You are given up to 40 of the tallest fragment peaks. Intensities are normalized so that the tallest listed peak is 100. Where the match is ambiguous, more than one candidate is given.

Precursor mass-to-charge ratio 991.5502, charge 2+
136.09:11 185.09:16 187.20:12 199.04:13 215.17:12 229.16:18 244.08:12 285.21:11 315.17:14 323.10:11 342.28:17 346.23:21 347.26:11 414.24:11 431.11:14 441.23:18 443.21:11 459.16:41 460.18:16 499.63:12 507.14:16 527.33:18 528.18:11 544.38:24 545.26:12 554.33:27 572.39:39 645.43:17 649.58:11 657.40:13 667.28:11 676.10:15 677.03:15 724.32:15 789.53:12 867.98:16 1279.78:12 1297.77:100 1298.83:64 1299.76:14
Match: LTEDLIPNTINLTIFHK
Confidence: 90%
Molecular formula: C91H148N22O27
Calculated mass: 1981.0884 Da
Source protein: Flagellar biosynthesis protein FlhA (flhA, P57335)
Measured neutral mass: 1981.086 Da
Order taken from the database: L1-T2, E3-D4, P7-L12, I14-K17
Fragment annotation: a2 187.20, b2 215.17, y3-NH3 414.24, b4-H2O 441.23, b4 459.16, b4 M+1 460.18, y4-NH3 527.33, y4 544.38, b5-H2O 554.33, b5 572.39, y5 645.43, y11 2+ 649.58, a6 657.40, y11-H2O 1279.78, y11 1297.77, y11 M+1 1298.83

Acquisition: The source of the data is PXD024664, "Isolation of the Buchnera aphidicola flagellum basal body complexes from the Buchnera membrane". Sample source (organism): Buchnera aphidicola str. APS (Acyrthosiphon pisum). Sample conditions: strain: APS (symbiont of Acyrthosiphon pisum); material: Buchnera cells isolated from pea aphids; host: Acyrthosiphon pisum line LSR1, 4th instar. The peptides come from proteins digested with trypsin. Tandem mass spectra were obtained on Orbitrap Fusion. Low-resolution MS/MS; allow 0.5 m/z on fragment masses.